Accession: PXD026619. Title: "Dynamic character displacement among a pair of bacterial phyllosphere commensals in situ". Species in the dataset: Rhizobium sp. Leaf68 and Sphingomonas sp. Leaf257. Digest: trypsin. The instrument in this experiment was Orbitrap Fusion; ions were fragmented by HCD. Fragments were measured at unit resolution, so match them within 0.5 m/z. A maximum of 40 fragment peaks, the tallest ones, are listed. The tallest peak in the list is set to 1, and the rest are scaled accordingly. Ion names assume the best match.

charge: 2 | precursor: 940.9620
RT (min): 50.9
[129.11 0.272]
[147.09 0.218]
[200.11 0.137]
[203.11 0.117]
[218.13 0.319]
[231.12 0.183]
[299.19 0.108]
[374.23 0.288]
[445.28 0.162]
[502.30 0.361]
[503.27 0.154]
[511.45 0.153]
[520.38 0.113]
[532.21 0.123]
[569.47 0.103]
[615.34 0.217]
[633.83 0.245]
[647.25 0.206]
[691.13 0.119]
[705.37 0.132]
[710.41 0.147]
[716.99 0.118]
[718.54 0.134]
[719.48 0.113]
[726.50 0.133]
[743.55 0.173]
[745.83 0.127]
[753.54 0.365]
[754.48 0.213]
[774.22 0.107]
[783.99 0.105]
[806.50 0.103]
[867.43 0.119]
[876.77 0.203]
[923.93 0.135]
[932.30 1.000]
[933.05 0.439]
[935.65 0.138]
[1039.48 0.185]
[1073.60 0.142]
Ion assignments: 147.09 y_1, 218.13 y_2, 374.23 y_4, 445.28 y_5, 502.30 y_6, 615.34 y_7, 743.55 y_8, 753.54 y_15 2+, 532.21 b_4, 647.25 b_5, 867.43 b_7, 1039.48 b_9, 520.38 b_9 2+, 633.83 b_11 2+, 129.11 y_1-H2O, 200.11 y_2-H2O, 299.19 y_3-H2O, 726.50 y_8-NH3, 932.30 p-H2O 2+, 503.27 y_6 isotope
Call: EMDRDGYTAVQLGAGVAK - confident, 99%
PTMs: none; Elemental formula: C79H129N23O28S; Calculated monoisotopic mass: 1879.9098 Da; Intensity explained: 62%; Bonds covered: 12 of 17; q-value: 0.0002; Precursor neutral mass: 1879.909 Da; Residues whose order the peaks leave open: E1-D3, G6-Y7, T8-A9, G15-V16